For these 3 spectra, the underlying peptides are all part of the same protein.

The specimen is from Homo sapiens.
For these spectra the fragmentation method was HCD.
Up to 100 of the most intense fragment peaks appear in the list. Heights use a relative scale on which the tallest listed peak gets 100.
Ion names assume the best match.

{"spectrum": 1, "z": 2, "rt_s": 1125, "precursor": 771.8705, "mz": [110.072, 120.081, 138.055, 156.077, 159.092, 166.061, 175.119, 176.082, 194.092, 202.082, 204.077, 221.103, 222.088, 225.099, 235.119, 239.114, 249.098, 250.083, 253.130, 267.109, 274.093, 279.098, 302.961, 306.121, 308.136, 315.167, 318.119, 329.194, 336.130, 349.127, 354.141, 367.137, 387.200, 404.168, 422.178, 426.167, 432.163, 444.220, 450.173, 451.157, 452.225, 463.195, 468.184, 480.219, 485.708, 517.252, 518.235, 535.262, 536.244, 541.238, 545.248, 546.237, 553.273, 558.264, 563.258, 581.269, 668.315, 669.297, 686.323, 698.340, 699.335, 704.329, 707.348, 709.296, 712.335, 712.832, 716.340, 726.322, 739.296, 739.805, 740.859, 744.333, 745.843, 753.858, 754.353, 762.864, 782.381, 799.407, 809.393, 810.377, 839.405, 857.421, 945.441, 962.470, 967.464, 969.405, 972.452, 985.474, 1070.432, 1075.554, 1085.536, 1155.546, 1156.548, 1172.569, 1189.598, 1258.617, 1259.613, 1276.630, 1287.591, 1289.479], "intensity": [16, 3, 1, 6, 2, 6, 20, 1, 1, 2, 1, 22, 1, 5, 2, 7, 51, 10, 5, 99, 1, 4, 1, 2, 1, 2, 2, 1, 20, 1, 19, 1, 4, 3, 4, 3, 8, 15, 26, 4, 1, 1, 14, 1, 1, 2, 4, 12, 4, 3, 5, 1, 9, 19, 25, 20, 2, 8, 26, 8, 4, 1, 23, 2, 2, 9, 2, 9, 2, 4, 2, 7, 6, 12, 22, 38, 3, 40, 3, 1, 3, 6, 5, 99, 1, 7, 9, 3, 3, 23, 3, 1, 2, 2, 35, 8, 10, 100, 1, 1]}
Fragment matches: y1 = 175.119 | y3 = 387.200 | y4 = 444.220 | y5 = 558.264 | y6 = 686.323 | y7 = 799.407 | y8 = 962.470 | y9 = 1075.554 | y10 = 1189.598 | y11 = 1276.630 | y12(2+) = 707.348 | b2 = 267.109 | b3 = 354.141 | b4 = 468.184 | b5 = 581.269 | b6 = 744.333 | b7 = 857.421 | b8 = 985.474 | b10 = 1156.548 | y5-NH3 = 541.238 | y6-H2O = 668.315 | y6-NH3 = 669.297 | y7-NH3 = 782.381 | y8-NH3 = 945.441 | y10-NH3 = 1172.569 | y11-H2O = 1258.617 | y11-NH3 = 1259.613 | y12-H2O(2+) = 698.340 | b2-H2O = 249.098 | b3-H2O = 336.130 | b4-H2O = 450.173 | b4-NH3 = 451.157 | b5-H2O = 563.258 | b6-H2O = 726.322 | b7-H2O = 839.405 | b8-H2O = 967.464 | a2 = 239.114 | a5 = 553.273 | a6 = 716.340 | parent-H2O(2+) = 762.864 | int. SN = 202.082 | int. HS = 225.099 | int. SNI = 315.167 | int. HSNI = 452.225 | imm(H) = 110.072
Best match: EHSNIYLQNGPDR
Estimated confidence: firm

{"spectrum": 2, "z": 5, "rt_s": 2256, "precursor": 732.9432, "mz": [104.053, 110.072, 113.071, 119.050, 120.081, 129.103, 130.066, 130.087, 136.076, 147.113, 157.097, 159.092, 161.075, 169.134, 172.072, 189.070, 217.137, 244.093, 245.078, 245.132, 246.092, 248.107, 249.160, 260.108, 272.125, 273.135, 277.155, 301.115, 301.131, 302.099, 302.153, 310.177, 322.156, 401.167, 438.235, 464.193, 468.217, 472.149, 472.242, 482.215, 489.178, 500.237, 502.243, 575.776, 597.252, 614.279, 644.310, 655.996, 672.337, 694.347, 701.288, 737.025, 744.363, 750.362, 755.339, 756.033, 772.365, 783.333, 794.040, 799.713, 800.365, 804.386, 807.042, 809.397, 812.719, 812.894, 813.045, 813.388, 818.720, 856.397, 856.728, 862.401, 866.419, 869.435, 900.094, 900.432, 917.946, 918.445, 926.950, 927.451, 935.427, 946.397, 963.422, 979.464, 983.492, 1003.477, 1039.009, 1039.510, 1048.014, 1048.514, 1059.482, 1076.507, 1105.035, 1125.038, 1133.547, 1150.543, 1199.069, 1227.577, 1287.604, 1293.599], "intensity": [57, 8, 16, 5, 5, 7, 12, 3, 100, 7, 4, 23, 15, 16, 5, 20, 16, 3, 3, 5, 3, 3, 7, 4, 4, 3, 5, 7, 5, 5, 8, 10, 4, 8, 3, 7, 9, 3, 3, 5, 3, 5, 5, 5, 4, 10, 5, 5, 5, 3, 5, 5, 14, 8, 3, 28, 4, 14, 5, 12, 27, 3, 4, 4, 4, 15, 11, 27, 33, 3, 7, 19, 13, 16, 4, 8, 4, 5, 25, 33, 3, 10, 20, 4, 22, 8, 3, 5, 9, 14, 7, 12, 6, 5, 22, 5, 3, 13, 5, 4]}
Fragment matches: y1 = 147.113 | y2 = 310.177 | y3 = 438.235 | y5 = 672.337 | y6 = 809.397 | y7 = 866.419 | y8 = 1003.477 | y8(2+) = 502.243 | y9 = 1150.543 | y9(2+) = 575.776 | y10 = 1287.604 | y10(2+) = 644.310 | y12(2+) = 744.363 | y13(2+) = 812.894 | y14(2+) = 869.435 | y15(2+) = 926.950 | y16(2+) = 983.492 | y16(3+) = 655.996 | y17(2+) = 1048.014 | y18(2+) = 1105.035 | y18(3+) = 737.025 | y19(2+) = 1133.547 | y19(3+) = 756.033 | y20(2+) = 1199.069 | y20(3+) = 799.713 | y21(2+) = 1227.577 | y21(3+) = 818.720 | y22(3+) = 862.401 | y23(3+) = 900.094 | b2 = 157.097 | b3 = 272.125 | b4 = 401.167 | b5 = 500.237 | b6 = 614.279 | b7 = 800.365 | b8 = 963.422 | b9 = 1076.507 | y1-NH3 = 130.087 | y13-NH3(2+) = 804.386 | y15-H2O(2+) = 917.946 | y17-H2O(2+) = 1039.009 | y19-NH3(2+) = 1125.038 | b6-NH3 = 597.252 | b7-NH3 = 783.333 | b8-NH3 = 946.397 | b9-NH3 = 1059.482 | a2 = 129.103 | a5 = 472.242 | a7 = 772.365 | a8 = 935.427 | a9 = 1048.514 | int. MG-CO = 161.075 | int. GN = 172.072 | int. MG = 189.070 | int. LM-CO = 217.137 | int. NE = 244.093 | int. DE = 245.078 | int. LM = 245.132 | int. GMG = 246.092 | int. YL-CO = 249.160 | int. NW-CO = 273.135 | int. YL = 277.155 | int. GNE = 301.115 | int. NW = 301.131 | int. GDE = 302.099 | int. LMG = 302.153 | int. NWY = 464.193 | imm(M) = 104.053 | imm(H) = 110.072 | imm(F) = 120.081 | imm(Y) = 136.076 | imm(W) = 159.092 | y13(2+) 13C = 813.388 | y23(3+) 13C = 900.432 | y15-H2O(2+) 13C = 918.445 | y15(2+) 13C = 927.451 | y17-H2O(2+) 13C = 1039.510
Best match: VGDEVNWYLMGMGNEIDLHTVHFHGHSFQYK
Estimated confidence: firm

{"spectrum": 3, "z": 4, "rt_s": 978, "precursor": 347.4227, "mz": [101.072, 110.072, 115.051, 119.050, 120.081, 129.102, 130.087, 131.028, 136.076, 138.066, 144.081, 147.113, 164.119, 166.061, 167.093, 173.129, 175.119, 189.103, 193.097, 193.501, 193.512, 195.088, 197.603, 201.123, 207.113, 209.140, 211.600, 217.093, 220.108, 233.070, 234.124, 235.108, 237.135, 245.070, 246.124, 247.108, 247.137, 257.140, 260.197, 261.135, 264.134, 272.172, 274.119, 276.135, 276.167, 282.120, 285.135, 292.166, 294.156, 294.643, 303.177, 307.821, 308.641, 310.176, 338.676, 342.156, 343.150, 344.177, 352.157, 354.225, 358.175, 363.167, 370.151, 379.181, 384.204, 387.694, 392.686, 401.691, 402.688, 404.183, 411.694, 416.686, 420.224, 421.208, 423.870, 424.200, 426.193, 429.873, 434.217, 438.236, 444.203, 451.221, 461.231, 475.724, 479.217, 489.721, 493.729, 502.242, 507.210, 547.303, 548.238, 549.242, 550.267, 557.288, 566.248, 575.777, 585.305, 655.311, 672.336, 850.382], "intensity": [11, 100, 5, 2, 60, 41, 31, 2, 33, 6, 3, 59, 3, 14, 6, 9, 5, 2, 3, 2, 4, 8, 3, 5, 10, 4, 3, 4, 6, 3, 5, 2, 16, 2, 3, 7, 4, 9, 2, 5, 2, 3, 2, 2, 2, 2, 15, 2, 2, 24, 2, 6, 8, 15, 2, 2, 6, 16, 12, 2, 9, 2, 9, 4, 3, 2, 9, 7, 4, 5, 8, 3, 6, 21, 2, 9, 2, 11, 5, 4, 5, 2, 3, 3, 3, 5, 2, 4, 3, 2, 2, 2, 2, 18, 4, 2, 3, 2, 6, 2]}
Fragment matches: y1 = 147.113 | y2 = 310.176 | y3 = 438.236 | y4 = 585.305 | y5 = 672.336 | y8(2+) = 502.242 | y9(2+) = 575.777 | y10(3+) = 429.873 | b2 = 237.135 | b3 = 384.204 | b4(2+) = 261.135 | b6(2+) = 358.175 | b7(2+) = 401.691 | y1-H2O = 129.102 | y1-NH3 = 130.087 | y2-H2O = 292.166 | y3-H2O = 420.224 | y3-NH3 = 421.208 | y5-NH3 = 655.311 | y8-NH3(2+) = 493.729 | b7-H2O(2+) = 392.686 | a2 = 209.140 | int. HG-CO = 167.093 | int. HG = 195.088 | int. SF-CO = 207.113 | int. SF = 235.108 | int. HF-CO = 257.140 | int. FQ = 276.135 | int. GHS = 282.120 | int. HF = 285.135 | int. FHG = 342.156 | int. SFQ = 363.167 | int. HFHG = 479.217 | imm(Q) = 101.072 | imm(H) = 110.072 | imm(F) = 120.081 | imm(Y) = 136.076
Best match: VHFHGHSFQYK
Estimated confidence: firm

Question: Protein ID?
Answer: Ceruloplasmin (CP, P00450).

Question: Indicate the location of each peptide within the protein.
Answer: EHSNIYLQNGPDR (50-62), VGDEVNWYLMGMGNEIDLHTVHFHGHSFQYK (976-1006), VHFHGHSFQYK (996-1006).

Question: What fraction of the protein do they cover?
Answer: 44 of 1065 residues, which is 4%.